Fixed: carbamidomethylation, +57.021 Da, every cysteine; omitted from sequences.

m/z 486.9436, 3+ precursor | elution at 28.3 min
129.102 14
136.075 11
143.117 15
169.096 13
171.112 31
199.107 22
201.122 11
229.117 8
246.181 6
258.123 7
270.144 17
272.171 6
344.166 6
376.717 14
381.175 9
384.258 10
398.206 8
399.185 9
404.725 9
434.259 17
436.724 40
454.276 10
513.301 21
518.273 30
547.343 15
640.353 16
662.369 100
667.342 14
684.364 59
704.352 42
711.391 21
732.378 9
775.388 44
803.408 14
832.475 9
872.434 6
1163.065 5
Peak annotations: y2 = 246.181; y4 = 434.259; y5 = 547.343; y6 = 662.369; y8 = 832.475; b4 = 384.258; b5 = 513.301; b7 = 684.364; y1-H2O = 129.102; b7-NH3 = 667.342
Sequence: KLAAENGIDLSTVK
P(correct): 0.99
Modifications: none | Chemical formula: C63H111N17O22 | Calculated monoisotopic mass: 1457.8090 Da | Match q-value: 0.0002 | Precursor neutral mass: 1457.809 Da | Order not shown by the fragments: K1-A4, S11-T12, V13-K14
Likely co-fragmented peptide: TPAWVM(ox)PR/2 at m/z 487.25, with b2 = 199.107; b3 = 270.144; y2 = 272.171; y4 = 518.273; y5 = 704.352; y6 = 775.388

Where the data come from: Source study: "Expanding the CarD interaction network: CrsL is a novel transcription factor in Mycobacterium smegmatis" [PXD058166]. The sample was prepared from Mycolicibacterium smegmatis. Experimental condition: material: cells; genotype: wild type (untagged); time: stationary phase (24 h); medium: Middlebrook 7H9 with 0.2% glycerol and 0.05% Tween 80; extract: anti-FLAG immunoprecipitation eluate. Digestion of the proteins employed trypsin. Fragmentation was carried out by HCD, with Orbitrap Fusion Lumos as the instrument.